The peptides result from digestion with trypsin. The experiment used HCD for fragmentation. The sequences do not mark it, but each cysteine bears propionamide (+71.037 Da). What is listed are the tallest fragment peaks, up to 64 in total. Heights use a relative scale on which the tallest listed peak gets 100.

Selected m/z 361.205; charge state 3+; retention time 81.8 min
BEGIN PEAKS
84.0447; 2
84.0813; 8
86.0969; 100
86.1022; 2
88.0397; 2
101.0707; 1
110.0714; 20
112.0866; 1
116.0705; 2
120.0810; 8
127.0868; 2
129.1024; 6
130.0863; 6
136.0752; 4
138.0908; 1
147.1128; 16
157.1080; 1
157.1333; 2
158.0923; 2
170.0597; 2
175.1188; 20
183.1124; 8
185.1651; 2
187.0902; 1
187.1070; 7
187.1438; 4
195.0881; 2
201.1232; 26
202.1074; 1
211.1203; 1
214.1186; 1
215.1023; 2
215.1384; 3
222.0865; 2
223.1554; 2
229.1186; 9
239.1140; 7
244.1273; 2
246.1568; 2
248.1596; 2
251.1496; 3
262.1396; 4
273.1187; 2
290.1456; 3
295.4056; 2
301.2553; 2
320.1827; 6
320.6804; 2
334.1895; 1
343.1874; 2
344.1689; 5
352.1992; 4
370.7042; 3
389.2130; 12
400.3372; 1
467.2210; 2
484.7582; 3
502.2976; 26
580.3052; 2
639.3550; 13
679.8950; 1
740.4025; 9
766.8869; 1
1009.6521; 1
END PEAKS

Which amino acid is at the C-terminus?
R, that is, arginine.

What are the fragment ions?
86.10  imm. L/I
88.04  imm. D
110.07  imm. H
112.09  imm. R-NH3
157.11  y(1)-H2O
158.09  y(1)-NH3
175.12  y(1)
187.11  VD-CO internal
187.14  LT-CO internal
201.12  a(2)
211.12  TH-CO internal
215.10  VD internal
215.14  LT internal
223.16  HL-CO internal
229.12  b(2)
239.11  TH internal
251.15  HL internal
273.12  y(2)-NH3
290.15  y(2)
320.18  y(5)(2+)
352.20  LTH internal
370.70  y(6)(2+)
389.21  y(3)
467.22  DLTH internal
484.76  y(8)(2+)
502.30  y(4)
580.31  b(5)
639.36  y(5)
740.40  y(6)

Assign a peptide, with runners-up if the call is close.
LDLTHLVDR (firm, 99%)